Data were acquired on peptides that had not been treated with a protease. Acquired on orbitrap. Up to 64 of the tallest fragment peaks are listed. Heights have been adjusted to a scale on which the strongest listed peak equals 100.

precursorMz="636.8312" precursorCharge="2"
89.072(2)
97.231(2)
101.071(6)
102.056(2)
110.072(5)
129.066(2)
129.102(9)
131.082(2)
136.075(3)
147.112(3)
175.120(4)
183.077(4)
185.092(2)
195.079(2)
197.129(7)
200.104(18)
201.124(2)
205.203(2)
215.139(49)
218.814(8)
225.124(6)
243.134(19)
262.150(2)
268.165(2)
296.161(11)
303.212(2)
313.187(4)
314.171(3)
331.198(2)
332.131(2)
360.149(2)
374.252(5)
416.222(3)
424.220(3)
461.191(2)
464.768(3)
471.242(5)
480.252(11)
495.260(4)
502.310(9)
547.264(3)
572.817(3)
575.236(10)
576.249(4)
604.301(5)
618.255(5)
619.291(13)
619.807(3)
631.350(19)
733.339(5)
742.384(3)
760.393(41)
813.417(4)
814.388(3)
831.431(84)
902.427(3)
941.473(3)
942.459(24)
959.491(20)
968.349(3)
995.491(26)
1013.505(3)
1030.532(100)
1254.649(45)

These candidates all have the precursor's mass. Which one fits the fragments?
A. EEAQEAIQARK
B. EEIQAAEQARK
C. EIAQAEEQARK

Answer: C (EIAQAEEQARK).

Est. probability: 99%
Ion assignments:
101.07  imm Q
102.06  a1
129.10  y1-H2O
147.11  y1
200.10  AQ internal
215.14  a2
225.12  b2-H2O
243.13  b2
296.16  b3-H2O
303.21  y2
313.19  IAQ internal
314.17  b3
374.25  y3
416.22  y7++
424.22  b4-H2O
471.24  y8-H2O++
480.25  y8++
495.26  b5-H2O
502.31  y4
631.35  y5
742.38  y6-H2O
760.39  y6
813.42  y7-H2O
831.43  y7
941.47  y8-H2O
942.46  y8-NH3
959.49  y8
1013.51  y9-NH3
1030.53  y9